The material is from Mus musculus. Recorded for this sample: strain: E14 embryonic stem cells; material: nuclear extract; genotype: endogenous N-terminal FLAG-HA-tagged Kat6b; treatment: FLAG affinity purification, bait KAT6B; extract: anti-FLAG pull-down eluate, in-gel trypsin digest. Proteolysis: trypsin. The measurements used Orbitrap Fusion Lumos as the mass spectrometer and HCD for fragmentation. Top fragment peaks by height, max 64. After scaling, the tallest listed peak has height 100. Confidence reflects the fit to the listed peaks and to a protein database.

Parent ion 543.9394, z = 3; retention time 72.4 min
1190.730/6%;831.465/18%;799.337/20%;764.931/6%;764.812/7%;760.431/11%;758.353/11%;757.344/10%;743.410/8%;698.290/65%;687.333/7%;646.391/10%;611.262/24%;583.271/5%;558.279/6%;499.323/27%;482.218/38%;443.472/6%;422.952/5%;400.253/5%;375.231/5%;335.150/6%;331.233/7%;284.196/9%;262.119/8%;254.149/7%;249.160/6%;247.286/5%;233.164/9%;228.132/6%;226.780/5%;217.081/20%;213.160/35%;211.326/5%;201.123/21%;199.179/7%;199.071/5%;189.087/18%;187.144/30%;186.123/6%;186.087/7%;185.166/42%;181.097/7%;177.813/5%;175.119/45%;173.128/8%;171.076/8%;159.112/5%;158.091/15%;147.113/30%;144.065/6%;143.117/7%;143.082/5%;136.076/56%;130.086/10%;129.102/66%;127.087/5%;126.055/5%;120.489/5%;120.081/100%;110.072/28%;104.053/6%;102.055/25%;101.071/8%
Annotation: 175.119 = y1+, 335.150 = y2+, 482.218 = y3+, 611.262 = y4+, 698.290 = y5+, 799.337 = y6+, 186.123 = b2+, 400.253 = b4+, 499.323 = b5+, 646.391 = b6+, 760.431 = b7+, 831.465 = b8+, 158.091 = y1-NH3+, 743.410 = b7-NH3+, 102.055 = E immonium, 120.081 = F immonium
Interpretation: KGTIVFNATSEFC[+57.0215]R
Match probability: 99%
Could also be: nothing close
Chemical formula: C71H112N20O22S | Monoisotopic mass: 1628.7981 Da | Precursor error: -1.0 ppm | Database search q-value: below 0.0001 | Taxon: Mus musculus